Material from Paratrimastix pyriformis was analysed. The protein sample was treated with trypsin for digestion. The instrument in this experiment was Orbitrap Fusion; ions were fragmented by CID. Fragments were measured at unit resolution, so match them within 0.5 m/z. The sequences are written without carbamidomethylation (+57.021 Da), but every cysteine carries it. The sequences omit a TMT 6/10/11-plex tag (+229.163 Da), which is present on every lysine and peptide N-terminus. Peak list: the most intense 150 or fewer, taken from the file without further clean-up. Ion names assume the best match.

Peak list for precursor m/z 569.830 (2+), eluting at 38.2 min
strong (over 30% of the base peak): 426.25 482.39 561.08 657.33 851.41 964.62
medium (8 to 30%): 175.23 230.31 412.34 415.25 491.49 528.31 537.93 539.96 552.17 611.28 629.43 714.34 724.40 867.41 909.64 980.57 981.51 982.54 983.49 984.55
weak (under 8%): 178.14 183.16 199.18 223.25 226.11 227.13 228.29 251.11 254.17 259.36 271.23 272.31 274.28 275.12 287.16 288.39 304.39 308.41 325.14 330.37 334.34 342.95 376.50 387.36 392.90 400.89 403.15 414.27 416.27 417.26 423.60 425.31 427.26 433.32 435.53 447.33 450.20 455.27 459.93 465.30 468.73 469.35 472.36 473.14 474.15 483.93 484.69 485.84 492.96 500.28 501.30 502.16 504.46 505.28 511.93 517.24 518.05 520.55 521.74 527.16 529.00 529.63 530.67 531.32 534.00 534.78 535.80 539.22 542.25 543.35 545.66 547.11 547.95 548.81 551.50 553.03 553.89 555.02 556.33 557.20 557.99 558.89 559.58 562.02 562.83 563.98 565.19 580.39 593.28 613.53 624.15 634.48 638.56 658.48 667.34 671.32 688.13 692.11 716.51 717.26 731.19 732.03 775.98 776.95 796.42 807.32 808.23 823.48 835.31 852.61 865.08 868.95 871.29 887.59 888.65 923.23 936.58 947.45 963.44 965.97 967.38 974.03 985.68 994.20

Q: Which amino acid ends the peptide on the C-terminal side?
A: That is arginine (R).

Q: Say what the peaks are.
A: 561.08 [prec-H2O++], 482.39 [y4], 657.33 [b4], 426.25 [b6++], 964.62 [b7], 851.41 [b6], 714.34 [b5], 415.25 [b2], 175.23 [y1], 528.31 [b3], 724.40 [y6], 611.28 [y5], 852.61 [b6 isotope], 823.48 [a6], 500.28 [a3], 425.31 [y3], 287.16 [b1], 658.48 [b4 isotope], 416.27 [b2 isotope]

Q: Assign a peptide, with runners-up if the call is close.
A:
- GQIEGHIR (99%)

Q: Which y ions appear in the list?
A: y1, y3, y4, y5 and y6.

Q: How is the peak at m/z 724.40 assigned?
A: m/z 724.40 is labelled y6, which refers to the last 6 residues (IEGHIR), charge 1+.

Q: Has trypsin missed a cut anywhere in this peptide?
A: None.